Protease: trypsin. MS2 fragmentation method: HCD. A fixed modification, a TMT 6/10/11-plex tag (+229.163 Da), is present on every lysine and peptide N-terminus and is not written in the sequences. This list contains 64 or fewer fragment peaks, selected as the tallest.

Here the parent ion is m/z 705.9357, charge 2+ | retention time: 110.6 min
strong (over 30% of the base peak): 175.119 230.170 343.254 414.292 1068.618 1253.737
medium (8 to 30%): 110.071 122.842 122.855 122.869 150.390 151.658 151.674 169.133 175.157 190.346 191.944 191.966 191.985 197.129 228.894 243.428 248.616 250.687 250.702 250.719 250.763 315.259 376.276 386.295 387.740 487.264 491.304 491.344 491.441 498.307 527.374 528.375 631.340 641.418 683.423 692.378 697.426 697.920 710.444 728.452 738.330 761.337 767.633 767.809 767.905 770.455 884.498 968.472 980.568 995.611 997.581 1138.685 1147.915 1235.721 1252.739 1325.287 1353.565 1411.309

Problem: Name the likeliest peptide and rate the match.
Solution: LAINSPLGAAVR (99%)

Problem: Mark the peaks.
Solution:
175.119  y1
683.423  y7
770.455  y8
884.498  y9
997.581  y10
1068.618  y11
343.254  b1
414.292  b2
527.374  b3
641.418  b4
728.452  b5
995.611  b8
710.444  b5-H2O
315.259  a1
386.295  a2
697.426  p-NH3++
230.170  tag ion

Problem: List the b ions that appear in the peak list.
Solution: b1, b2, b3, b4, b5 and b8.

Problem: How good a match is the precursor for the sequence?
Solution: From the calculated m/z, 705.9351, an error of +0.8 ppm follows.

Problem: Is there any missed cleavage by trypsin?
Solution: None present.

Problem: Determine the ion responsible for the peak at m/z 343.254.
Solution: The peak at m/z 343.254 is the ion b1, which here means the first residue (L), charge 1+.